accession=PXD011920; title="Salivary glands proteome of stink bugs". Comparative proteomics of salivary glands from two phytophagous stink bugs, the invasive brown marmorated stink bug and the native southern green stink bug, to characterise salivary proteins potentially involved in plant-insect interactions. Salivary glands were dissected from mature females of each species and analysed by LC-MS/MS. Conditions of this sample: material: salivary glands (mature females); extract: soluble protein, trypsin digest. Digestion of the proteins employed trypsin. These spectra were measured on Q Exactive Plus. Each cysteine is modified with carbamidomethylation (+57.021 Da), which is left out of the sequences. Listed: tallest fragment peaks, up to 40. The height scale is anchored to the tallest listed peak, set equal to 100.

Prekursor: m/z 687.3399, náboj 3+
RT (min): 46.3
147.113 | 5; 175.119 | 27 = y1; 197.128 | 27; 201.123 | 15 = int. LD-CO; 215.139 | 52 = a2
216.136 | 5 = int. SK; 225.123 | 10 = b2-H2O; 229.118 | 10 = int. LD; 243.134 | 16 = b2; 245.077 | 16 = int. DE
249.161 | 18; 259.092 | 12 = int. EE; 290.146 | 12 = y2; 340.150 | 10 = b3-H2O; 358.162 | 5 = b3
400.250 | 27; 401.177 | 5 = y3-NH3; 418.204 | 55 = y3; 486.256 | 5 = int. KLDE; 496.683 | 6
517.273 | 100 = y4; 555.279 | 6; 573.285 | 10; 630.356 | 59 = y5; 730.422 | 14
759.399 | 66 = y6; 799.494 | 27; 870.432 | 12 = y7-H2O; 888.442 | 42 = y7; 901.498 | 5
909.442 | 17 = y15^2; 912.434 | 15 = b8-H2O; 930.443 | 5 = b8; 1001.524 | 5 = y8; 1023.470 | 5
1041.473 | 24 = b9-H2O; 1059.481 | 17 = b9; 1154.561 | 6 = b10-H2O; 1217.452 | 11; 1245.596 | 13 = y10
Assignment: ELDESKLDELEEIVQDR (0.99)
Bond coverage: 12 of 16
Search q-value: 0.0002
Order taken from the database: E1-L2, E4-L7